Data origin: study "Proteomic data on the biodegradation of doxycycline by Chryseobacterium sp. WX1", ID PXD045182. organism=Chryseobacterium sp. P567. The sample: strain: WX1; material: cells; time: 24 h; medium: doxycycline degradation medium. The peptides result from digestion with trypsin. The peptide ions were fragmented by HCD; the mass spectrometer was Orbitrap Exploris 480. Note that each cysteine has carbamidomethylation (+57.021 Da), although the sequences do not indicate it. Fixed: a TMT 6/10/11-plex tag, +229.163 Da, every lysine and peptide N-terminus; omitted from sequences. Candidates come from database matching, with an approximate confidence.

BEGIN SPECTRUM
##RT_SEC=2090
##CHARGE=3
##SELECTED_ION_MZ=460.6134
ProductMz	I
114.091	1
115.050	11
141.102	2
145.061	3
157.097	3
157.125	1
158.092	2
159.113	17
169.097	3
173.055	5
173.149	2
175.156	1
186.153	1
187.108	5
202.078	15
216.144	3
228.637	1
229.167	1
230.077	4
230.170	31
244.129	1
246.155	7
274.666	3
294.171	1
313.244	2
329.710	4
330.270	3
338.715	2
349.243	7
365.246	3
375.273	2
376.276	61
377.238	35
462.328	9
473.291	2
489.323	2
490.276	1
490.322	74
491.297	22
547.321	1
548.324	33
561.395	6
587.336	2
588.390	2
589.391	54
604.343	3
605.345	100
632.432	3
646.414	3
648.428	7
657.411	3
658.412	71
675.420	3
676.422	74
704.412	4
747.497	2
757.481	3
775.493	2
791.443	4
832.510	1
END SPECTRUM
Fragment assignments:
m/z 376.276: y1
m/z 491.297: y2
m/z 246.155: y2²⁺
m/z 548.324: y3
m/z 274.666: y3²⁺
m/z 605.345: y4
m/z 704.412: y5
m/z 791.443: y6
m/z 377.238: b1
m/z 490.322: b2
m/z 589.391: b3
m/z 676.422: b4
m/z 775.493: b5
m/z 832.510: b6
m/z 473.291: y2-H2O
m/z 587.336: y4-H2O
m/z 294.171: y4-H2O²⁺
m/z 658.412: b4-H2O
m/z 757.481: b5-H2O
m/z 349.243: a1
m/z 462.328: a2
m/z 561.395: a3
m/z 648.428: a4
m/z 747.497: a5
m/z 115.050: internal GG
m/z 145.061: internal GD-CO
m/z 157.097: internal VG
m/z 159.113: internal VS-CO
m/z 169.097: internal VS-H2O
m/z 173.055: internal GD
m/z 187.108: internal VS
m/z 230.077: internal GGD
m/z 244.129: internal SVG
m/z 230.170: whole tag
Sequences that fit:
1) FLVSVGGDK, near certain, 99%
Modified residues: only the fixed ones; Molecular formula: C58[13C]8H108N12[15N]2O17; Precursor mass error: -3.1 ppm; Explained intensity: 91%; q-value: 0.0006; From protein: S9 family peptidase (EU348_11230, A0A411DMX8); Position in protein: 335-343; Observed mass: 1378.818 Da